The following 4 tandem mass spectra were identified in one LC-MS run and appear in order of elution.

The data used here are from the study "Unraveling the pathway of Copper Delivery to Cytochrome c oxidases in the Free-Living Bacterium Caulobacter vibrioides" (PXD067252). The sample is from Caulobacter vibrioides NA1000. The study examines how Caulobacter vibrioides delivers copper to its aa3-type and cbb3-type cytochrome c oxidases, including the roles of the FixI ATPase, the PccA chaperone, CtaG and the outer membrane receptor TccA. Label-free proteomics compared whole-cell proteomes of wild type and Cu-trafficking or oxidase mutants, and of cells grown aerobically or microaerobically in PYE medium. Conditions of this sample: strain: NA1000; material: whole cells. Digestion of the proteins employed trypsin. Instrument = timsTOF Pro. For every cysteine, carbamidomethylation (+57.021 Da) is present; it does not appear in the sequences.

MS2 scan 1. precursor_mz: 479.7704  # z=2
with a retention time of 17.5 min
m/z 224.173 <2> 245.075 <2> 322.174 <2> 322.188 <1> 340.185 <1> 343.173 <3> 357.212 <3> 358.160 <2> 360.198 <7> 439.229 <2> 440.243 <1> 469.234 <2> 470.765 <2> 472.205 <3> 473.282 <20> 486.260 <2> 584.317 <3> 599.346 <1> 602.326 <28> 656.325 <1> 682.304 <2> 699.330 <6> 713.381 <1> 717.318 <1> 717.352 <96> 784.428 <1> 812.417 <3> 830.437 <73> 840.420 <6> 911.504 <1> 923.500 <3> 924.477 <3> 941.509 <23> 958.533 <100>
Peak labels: y(3) at 360.198 | y(4) at 473.282 | y(5) at 602.326 | y(6) at 717.352 | y(7) at 830.437 | b(3) at 357.212 | b(4) at 486.260 | b(5) at 599.346 | b(6) at 713.381 | b(7) at 784.428 | y(3)-17 at 343.173 | y(5)-18 at 584.317 | y(6)-18 at 699.330 | y(7)-18 at 812.417 | b(2)-18 at 224.173 | b(3)-17 at 340.185 | b(4)-17 at 469.234 | precursor-18(2+) at 470.765 | precursor at 958.533 | int. DE at 245.075 | int. LDE at 358.160 | int. DELN at 472.205
Possible identities: {"KLDELNAR": 0.99}
Calculated mass: 957.5243 Da
Error: +2.0 ppm
Explained intensity: 89%
Bond coverage: 7 of 7
Species: Caulobacter vibrioides
Observed mass: 957.526 Da

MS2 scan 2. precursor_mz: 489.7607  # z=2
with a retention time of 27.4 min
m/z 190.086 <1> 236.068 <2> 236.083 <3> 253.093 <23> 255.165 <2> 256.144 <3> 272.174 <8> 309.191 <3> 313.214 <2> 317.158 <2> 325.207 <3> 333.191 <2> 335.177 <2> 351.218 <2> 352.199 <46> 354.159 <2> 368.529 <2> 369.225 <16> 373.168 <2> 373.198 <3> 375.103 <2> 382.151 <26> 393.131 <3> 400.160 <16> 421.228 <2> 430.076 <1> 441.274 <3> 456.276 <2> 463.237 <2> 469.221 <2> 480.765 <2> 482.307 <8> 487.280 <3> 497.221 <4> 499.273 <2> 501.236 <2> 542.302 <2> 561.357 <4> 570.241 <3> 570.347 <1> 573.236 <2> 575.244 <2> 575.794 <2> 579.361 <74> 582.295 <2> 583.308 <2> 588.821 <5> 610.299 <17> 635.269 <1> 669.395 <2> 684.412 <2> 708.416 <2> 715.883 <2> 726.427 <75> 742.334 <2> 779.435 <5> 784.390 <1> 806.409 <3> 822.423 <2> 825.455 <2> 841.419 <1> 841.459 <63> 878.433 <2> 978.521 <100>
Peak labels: y(2) at 272.174 | y(3) at 369.225 | y(4) at 482.307 | y(5) at 579.361 | y(6) at 726.427 | y(7) at 841.459 | y(7)(2+) at 421.228 | b(2) at 253.093 | b(3) at 400.160 | b(4) at 497.221 | b(5) at 610.299 | y(3)-17 at 352.199 | b(3)-18 at 382.151 | a(4) at 469.221 | precursor-18(2+) at 480.765 | precursor at 978.521
Possible identities: {"HDFPLPPR": 0.99}
Calculated mass: 977.5083 Da
Error: -1.5 ppm
Explained intensity: 81%
Bond coverage: 6 of 7
Species: Caulobacter vibrioides
Observed mass: 977.507 Da

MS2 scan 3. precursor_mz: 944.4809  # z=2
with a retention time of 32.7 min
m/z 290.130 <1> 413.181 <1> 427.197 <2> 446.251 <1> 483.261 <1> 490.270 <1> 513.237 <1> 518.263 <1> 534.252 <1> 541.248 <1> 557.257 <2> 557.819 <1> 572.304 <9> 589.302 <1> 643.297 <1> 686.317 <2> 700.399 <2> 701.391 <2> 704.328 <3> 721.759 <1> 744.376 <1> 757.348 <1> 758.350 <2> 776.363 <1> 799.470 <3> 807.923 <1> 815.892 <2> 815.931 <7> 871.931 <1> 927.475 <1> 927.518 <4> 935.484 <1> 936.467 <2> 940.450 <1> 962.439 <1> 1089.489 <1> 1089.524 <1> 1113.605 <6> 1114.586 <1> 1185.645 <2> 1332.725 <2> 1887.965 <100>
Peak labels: y(6) at 572.304 | y(7) at 700.399 | y(8) at 799.470 | y(9) at 927.518 | y(10) at 1113.605 | y(15)(2+) at 815.931 | b(6) at 557.257 | b(7) at 704.328 | b(10) at 1089.489 | y(16)-17(2+) at 871.931 | b(7)-18 at 686.317 | b(8)-18 at 757.348 | precursor-18(2+) at 935.484 | precursor at 1887.965 | int. PTTFA at 518.263
Possible identities: {"AGEPTTFAWQVKPGAEAK": 0.90}
Calculated mass: 1886.9527 Da
Error: -2.9 ppm
Explained intensity: 80%
Bond coverage: 8 of 17
Species: Caulobacter vibrioides
Observed mass: 1886.947 Da

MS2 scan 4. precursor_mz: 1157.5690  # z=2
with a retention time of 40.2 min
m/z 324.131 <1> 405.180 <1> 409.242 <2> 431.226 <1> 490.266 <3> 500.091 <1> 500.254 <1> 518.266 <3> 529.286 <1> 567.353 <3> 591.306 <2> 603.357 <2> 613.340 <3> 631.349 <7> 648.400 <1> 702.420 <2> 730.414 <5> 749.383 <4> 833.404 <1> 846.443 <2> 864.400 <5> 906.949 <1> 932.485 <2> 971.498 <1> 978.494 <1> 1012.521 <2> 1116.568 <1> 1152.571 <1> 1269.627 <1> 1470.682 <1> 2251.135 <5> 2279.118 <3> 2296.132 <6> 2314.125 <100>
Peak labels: y(4) at 490.266 | y(5) at 591.306 | y(7) at 749.383 | y(8) at 864.400 | b(4) at 405.180 | b(5) at 518.266 | b(6) at 631.349 | b(7) at 730.414 | b(9) at 932.485 | y(16)-18(2+) at 833.404 | b(5)-18 at 500.254 | b(6)-64 at 567.353 | b(6)-18 at 613.340 | b(10)-18 at 971.498 | a(6) at 603.357 | a(7) at 702.420 | precursor at 2314.125
Possible identities: {"M(ox)GSLLLVDSGGQYLDGTTDVTR": 0.90}
Calculated mass: 2313.1158 Da
Error: +3.3 ppm
Explained intensity: 82%
Bond coverage: 9 of 21
Species: Caulobacter vibrioides
Observed mass: 2313.123 Da